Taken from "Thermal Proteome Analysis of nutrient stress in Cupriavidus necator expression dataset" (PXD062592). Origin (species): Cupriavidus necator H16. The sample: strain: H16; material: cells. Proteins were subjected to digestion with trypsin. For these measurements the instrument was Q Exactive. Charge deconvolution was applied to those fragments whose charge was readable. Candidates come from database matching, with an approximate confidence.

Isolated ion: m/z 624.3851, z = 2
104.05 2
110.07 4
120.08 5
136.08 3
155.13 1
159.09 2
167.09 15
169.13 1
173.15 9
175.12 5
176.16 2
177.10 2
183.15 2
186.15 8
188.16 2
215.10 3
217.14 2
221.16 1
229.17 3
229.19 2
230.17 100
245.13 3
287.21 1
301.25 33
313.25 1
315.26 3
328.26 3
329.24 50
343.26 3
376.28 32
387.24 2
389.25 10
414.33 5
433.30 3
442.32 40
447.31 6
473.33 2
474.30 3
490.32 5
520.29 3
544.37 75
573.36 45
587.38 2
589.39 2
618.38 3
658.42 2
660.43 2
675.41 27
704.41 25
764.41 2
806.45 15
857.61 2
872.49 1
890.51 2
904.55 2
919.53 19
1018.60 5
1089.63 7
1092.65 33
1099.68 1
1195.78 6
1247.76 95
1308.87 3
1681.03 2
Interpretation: (+229.16)-VLMMPAK(+229.16) (99%)
Modifications: a TMT 6/10/11-plex tag on the N-terminus and a TMT 6/10/11-plex tag on K7
Elemental formula: C51[13C]8H104N10[15N]2O12S2
Theoretical neutral mass: 1246.7547 Da
Share of listed intensity explained: 76%
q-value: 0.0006
Protein: Small ribosomal subunit protein uS5 (rpsE, Q0K636)
Species: Cupriavidus necator
Precursor neutral mass: 1246.756 Da
Residues whose order the peaks leave open: none
Identified fragments:
ion	m/z
y1	376.28
y2	447.31
y3	544.37
y4	675.41
y5	806.45
y6	919.53
b1	329.24
b2	442.32
b3	573.36
b4	704.41
b6	872.49
a1	301.25
a2	414.33
precursor	1247.76
int LM-CO	217.14
int LM	245.13
immonium M	104.05
intact tag	230.17